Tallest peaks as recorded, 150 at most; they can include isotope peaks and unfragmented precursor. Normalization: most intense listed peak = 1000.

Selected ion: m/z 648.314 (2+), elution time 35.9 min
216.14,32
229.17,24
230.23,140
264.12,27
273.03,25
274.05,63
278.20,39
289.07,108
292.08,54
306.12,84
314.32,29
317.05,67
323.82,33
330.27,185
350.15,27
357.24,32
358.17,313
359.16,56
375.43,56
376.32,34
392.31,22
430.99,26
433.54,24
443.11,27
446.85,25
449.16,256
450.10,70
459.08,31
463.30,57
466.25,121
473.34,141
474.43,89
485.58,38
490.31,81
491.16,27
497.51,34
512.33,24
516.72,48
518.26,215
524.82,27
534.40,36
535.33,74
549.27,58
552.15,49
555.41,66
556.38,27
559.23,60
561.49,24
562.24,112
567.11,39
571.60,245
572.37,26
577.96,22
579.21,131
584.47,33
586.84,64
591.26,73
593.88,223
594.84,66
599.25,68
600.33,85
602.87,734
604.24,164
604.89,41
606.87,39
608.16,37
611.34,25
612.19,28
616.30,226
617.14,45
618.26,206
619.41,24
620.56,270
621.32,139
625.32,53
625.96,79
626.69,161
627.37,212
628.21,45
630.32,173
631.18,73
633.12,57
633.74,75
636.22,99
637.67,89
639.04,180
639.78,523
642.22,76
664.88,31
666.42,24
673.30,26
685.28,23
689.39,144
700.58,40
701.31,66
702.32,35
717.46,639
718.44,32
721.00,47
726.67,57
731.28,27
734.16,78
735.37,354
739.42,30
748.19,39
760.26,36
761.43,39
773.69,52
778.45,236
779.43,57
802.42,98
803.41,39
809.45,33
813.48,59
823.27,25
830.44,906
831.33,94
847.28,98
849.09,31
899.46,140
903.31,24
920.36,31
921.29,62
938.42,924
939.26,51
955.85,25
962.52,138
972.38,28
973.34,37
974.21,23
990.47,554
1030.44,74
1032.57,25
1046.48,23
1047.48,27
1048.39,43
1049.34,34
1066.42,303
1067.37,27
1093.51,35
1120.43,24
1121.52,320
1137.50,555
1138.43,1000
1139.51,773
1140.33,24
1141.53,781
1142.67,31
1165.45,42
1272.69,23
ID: [TMT6plex]-QC[Carbamidomethyl]QALC[Carbamidomethyl]MR - 0.99
Formula: C48[13C]4H91N16[15N]O15S3
Matched intensity: 37%
Backbone bonds with an ion: 6 of 7
Taxon: Homo sapiens
Observed mass: 1294.613 Da
Residues whose order the peaks leave open: Q3-A4
Matched peaks: 289.07 = y2-NH3, 306.12 = y2, 330.27 = a1, 358.17 = b1, 359.16 = b1 iso1, 449.16 = y3-NH3, 450.10 = y3-NH3 iso1, 466.25 = y3, 490.31 = a2, 518.26 = b2, 562.24 = y4-NH3, 579.21 = y4, 618.26 = a3, 639.78 = precursor-H2O++, 689.39 = a4, 717.46 = b4, 718.44 = b4 iso1, 778.45 = y6, 779.43 = y6 iso1, 802.42 = a5, 813.48 = b5-NH3, 830.44 = b5, 831.33 = b5 iso1, 938.42 = y7, 939.26 = y7 iso1, 962.52 = a6, 990.47 = b6, 1121.52 = b7

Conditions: Material from Homo sapiens was analysed. Sample details: fraction: 18. The sample was digested using trypsin. Instrument and fragmentation method: Orbitrap Fusion Lumos, CID. Expect fragment mass errors of up to 0.5 m/z.